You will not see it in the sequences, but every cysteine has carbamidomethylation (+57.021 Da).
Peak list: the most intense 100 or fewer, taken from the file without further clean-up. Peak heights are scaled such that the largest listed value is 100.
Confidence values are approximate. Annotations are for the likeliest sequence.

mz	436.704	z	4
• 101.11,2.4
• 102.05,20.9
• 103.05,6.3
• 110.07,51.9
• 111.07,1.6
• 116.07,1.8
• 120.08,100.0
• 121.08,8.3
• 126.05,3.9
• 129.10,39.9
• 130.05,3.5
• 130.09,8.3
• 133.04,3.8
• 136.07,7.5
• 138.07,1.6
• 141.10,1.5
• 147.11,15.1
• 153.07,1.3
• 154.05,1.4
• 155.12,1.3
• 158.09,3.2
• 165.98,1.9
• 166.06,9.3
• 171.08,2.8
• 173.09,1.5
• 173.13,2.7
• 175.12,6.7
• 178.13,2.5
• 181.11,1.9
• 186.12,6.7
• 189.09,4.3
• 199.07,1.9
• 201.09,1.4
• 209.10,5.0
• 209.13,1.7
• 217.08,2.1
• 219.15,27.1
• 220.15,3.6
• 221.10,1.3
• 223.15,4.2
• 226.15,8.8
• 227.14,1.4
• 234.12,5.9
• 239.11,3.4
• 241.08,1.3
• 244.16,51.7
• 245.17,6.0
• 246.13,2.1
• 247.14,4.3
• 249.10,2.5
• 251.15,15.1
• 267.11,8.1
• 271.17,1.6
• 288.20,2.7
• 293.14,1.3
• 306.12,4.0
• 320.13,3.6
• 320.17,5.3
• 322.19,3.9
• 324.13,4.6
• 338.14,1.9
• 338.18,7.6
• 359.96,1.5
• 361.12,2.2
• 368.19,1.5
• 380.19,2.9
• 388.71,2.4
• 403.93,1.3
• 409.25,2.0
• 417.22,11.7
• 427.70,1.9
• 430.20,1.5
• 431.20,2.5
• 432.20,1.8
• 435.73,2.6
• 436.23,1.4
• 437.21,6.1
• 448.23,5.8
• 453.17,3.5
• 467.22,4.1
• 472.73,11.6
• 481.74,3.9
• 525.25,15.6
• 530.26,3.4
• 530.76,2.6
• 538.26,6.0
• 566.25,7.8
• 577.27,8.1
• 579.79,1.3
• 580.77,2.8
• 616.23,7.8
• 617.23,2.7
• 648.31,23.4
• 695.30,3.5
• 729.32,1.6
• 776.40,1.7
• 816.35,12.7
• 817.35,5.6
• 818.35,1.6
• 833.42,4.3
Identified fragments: 175.12 y(1)+ +R, 288.20 y(2)+ +L, 448.23 y(3)+ +C, 577.27 y(4)+ +E, 648.31 y(5)+ +A, 776.40 y(6)+ +K, 388.71 y(6)++, 833.42 y(7)+ +G, 417.22 y(7)++, 481.74 y(8)++ +E, 525.25 y(9)++ +S, 251.15 b(2)+ +IH, 322.19 b(3)+ +A, 566.25 b(5)+ +DE, 695.30 b(6)+ +E, 158.09 y(1)-NH3+, 271.17 y(2)-NH3+, 431.20 y(3)-NH3+, 380.19 y(6)-NH3++, 472.73 y(8)-H2O++, 580.77 y(10)-H2O++, 223.15 a(2)+, 538.26 a(5)+, 432.20 prec-H2O++++, 324.13 int HAD, 361.12 int AEC, 453.17 int HADE, 101.11 immonium K, 102.05 immonium E, 110.07 immonium H, 133.04 immonium C(cam), 111.07 immonium H isotope
Rank 1: IHADEESEGKAECLR
Confidence in the match: 0.99
PTMs: only the fixed ones
Molecular formula: C70H114N22O28S
Explained intensity: 35%
Cleavages seen: 12 of 14
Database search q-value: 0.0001
Observed mass: 1742.787 Da

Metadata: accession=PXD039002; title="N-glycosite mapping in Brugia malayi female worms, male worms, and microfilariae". Organism(s): Brugia malayi. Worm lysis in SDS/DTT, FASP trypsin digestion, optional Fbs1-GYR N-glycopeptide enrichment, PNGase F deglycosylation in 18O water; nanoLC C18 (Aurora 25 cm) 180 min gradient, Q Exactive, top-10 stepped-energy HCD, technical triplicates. Protease for the digest: trypsin. Mass spectrometer: Q Exactive.